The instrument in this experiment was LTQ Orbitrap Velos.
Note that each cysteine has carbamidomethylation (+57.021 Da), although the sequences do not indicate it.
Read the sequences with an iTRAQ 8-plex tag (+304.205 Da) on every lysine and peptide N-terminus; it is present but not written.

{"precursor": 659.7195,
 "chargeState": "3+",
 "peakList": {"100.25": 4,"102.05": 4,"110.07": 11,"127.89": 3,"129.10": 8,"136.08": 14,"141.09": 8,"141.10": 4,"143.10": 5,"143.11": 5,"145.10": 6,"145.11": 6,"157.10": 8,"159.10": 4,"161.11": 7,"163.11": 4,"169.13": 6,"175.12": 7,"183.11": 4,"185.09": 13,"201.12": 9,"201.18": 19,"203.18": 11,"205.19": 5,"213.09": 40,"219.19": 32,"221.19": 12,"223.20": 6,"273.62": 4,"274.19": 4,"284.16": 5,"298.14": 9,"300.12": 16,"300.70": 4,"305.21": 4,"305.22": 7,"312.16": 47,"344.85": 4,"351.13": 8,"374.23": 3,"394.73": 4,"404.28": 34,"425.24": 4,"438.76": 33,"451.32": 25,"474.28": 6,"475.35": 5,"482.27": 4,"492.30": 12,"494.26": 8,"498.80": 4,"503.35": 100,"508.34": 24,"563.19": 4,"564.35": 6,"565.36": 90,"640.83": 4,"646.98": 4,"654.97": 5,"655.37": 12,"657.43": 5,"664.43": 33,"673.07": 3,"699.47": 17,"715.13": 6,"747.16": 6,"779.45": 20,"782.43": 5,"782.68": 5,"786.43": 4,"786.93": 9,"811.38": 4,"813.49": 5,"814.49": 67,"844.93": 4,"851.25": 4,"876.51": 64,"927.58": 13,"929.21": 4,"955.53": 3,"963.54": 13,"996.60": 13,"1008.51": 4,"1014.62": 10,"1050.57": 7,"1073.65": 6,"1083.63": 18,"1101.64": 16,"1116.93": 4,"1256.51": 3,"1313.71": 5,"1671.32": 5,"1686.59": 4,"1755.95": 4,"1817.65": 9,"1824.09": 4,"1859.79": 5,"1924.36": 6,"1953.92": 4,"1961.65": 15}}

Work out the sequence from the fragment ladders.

Since the precursor at m/z 659.7195 has charge 3+, its neutral mass is 1976.137 Da.

From the C-terminus, the y series, with water plus one proton (19.018) as its origin:
y1 451.32: +432.30 = K(+304.21)
y2 508.34: +57.02 = G
y3 565.36: +57.02 = G
y4 664.43: +99.07 = V
y5 779.45: +115.02 = D
y6 876.51: +97.06 = P
y7 963.54: +87.03 = S
y8 1050.57: +87.03 = S
Last y ion to whole peptide (MH+): 926.57 = a gap, not read here

b series, reading in from the N-terminus, initial value a proton (1.007):
b1 404.28: +403.27 = V with the terminal +304.21
b2 503.35: +99.07 = V
b4 699.47: +196.12 = perhaps P + V (order unknown)
b5 814.49: +115.02 = D
b6 927.58: +113.09 = L/I
b7 1014.62: +87.04 = S
b8 1101.64: +87.02 = S
b10 1313.71: +212.07 = perhaps D + P (order unknown)

Partial sequence: VV<gap 196.12>DLSSPDVGGK. L stands for leucine or isoleucine, which have the same mass.

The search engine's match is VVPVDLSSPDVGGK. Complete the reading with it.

196.12: PV, 196.121 by calculation
Whole peptide: calculated 1976.140 Da, measured 1976.137.

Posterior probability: 99%
Marked peaks: [(129.10, "VG-CO internal"), (157.10, "VG internal"), (183.11, "LS-H2O internal"), (185.09, "SP internal"), (201.12, "LS internal"), (213.09, "PD internal"), (300.12, "SPD internal"), (305.22, "whole tag"), (312.16, "PVD internal"), (404.28, "b1+"), (425.24, "PVDL internal"), (438.76, "y6++"), (451.32, "y1+"), (475.35, "a2+"), (482.27, "y7++"), (503.35, "b2+"), (508.34, "y2+"), (565.36, "y3+"), (664.43, "y4+"), (699.47, "b4+"), (779.45, "y5+"), (814.49, "b5+"), (876.51, "y6+"), (927.58, "b6+"), (963.54, "y7+"), (996.60, "b7-H2O+"), (1014.62, "b7+"), (1050.57, "y8+"), (1073.65, "a8+"), (1083.63, "b8-H2O+"), (1101.64, "b8+"), (1313.71, "b10+")]